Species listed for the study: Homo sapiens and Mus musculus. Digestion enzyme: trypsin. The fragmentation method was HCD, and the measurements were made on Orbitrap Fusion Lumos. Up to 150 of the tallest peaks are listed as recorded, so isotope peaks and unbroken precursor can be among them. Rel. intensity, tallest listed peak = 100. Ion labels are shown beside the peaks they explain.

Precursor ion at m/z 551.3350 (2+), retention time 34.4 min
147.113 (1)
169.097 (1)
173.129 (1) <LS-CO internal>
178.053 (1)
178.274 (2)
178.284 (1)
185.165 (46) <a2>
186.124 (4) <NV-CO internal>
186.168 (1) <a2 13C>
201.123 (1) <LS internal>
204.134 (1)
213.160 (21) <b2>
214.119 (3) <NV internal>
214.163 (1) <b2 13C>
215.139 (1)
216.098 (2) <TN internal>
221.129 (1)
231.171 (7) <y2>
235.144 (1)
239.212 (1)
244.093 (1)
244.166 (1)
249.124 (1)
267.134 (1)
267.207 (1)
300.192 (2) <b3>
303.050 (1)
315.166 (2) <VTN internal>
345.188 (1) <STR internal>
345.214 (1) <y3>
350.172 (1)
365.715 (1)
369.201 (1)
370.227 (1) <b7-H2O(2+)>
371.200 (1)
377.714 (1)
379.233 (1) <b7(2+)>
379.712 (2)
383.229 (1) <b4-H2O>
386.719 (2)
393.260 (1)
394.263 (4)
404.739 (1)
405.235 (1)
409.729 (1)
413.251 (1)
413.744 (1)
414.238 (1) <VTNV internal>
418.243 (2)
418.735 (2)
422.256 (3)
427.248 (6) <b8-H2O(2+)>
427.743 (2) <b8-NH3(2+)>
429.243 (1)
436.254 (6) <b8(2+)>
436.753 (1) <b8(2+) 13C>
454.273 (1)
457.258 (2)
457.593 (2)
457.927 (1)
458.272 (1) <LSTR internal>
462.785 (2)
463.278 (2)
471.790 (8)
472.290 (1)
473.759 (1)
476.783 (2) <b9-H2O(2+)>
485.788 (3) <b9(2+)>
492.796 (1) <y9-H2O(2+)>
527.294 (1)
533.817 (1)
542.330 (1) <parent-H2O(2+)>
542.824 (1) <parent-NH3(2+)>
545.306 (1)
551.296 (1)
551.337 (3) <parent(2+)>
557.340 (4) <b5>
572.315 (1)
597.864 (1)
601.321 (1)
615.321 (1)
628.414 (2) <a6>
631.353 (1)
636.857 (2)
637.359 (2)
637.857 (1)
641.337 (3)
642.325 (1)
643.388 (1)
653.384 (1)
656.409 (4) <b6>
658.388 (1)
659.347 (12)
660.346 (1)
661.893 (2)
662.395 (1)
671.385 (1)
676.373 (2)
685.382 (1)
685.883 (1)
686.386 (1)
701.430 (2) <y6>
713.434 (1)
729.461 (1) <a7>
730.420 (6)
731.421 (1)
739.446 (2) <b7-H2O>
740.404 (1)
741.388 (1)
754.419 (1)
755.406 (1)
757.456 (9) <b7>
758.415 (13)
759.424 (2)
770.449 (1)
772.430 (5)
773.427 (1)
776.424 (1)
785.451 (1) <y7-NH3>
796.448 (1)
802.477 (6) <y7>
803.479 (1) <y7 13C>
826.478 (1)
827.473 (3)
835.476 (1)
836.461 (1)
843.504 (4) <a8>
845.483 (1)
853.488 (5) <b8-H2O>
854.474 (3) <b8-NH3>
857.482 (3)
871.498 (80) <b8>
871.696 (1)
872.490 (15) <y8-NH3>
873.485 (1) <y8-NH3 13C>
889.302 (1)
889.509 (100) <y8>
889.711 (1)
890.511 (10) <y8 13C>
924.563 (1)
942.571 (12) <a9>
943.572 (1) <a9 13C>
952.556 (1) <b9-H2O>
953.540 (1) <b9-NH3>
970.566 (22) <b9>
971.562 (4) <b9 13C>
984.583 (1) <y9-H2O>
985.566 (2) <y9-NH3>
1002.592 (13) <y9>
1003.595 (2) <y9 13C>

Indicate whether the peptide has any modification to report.
No modification to report.

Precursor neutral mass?
The calculation (m/z − 1.00728) × 2 returns 1100.655 Da.

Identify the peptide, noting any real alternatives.
VLSTRVTNVL
Chance of being right: 0.99

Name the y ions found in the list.
y2, y3, y6, y7, y8 and y9.

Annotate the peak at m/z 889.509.
m/z 889.509 represents y8, namely the last 8 residues (STRVTNVL), charge 1+.

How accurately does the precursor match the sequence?
The expected m/z is 551.3350, making the error +0.1 ppm.